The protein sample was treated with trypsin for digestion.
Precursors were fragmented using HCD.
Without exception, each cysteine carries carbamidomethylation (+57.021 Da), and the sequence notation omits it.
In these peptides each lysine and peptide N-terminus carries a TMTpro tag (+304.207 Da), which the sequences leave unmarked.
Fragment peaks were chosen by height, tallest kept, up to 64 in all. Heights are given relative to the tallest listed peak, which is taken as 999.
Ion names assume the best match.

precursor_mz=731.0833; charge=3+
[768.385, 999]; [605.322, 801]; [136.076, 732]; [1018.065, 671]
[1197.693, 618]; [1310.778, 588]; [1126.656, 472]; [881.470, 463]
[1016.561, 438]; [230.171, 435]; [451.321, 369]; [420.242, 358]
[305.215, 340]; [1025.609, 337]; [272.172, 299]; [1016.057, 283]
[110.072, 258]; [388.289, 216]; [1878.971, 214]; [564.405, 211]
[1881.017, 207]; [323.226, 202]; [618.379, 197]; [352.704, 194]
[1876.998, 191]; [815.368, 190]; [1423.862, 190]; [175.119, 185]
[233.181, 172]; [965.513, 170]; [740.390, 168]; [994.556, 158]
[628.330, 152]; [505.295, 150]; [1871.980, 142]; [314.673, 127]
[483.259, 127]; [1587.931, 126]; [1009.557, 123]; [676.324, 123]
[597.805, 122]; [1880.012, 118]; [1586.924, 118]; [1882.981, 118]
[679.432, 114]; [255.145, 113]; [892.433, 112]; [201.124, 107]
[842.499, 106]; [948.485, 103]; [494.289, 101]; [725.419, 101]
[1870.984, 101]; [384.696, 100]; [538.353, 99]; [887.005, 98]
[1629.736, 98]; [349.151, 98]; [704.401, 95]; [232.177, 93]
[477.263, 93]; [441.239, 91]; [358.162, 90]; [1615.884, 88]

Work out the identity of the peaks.
175.119 = y1 | 272.172 = y2 | 1025.609 = y6 | 1126.656 = y7 | 1197.693 = y8 | 1310.778 = y9 | 1423.862 = y10 | 1586.924 = y11 | 420.242 = b1 | 477.263 = b2 | 605.322 = b3 | 768.385 = b4 | 881.470 = b5 | 994.556 = b6 | 255.145 = y2-NH3 | 740.390 = a4 | 349.151 = internal-GQY | 136.076 = imm. Y | 305.215 = tag ion | 1587.931 = y11 isotope

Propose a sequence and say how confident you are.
{"DGQYILATGTYKPR": "confident"}
Another precursor seems to contribute: RQDFNPCEYDLK, 3+, precursor 731.72. Ions: 451.321 = y1 | 564.405 = y2 | 679.432 = y3 | 704.401 = b3 | 842.499 = y4 | 965.513 = b5 | 1629.736 = b10